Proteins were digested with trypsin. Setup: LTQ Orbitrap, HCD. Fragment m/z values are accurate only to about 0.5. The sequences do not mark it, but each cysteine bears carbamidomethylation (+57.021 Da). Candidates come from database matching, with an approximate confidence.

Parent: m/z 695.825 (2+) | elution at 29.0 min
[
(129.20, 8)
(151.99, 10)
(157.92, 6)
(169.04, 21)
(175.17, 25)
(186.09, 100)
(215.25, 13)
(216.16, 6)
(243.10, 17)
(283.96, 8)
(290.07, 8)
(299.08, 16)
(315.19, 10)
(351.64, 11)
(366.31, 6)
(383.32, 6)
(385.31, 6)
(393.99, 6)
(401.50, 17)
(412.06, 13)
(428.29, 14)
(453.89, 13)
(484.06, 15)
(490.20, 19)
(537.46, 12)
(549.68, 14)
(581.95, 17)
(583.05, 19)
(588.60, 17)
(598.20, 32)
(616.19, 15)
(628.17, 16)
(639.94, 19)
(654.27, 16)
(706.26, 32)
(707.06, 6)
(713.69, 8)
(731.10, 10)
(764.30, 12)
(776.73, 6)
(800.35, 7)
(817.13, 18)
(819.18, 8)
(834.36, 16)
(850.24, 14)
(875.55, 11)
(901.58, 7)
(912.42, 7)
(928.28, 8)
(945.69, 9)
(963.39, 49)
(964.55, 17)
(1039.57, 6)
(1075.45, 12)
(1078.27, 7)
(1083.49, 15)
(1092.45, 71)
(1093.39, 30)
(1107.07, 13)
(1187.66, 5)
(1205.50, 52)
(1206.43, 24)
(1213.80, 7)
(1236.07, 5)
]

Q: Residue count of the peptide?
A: Peptide length = 12 residues.

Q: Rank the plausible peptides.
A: GQIEEQSESIDR, 0.99

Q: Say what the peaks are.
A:
169.04: b2-NH3
175.17: y1
186.09: b2
290.07: y2
299.08: b3
385.31: y3-H2O
428.29: b4
490.20: y4
706.26: y6
834.36: y7
963.39: y8
964.55: y8 iso1
1075.45: y9-NH3
1083.49: b10-H2O
1092.45: y9
1093.39: y9 iso1
1187.66: y10-H2O
1205.50: y10
1206.43: y10 iso1

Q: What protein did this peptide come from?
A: Pre-mRNA-processing factor 6 (prpf6, A0A2R8PWG5), residues 749 to 760.

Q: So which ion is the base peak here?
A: The annotation at m/z 186.09 is b2, which stands for the first 2 residues (GQ), charge 1+.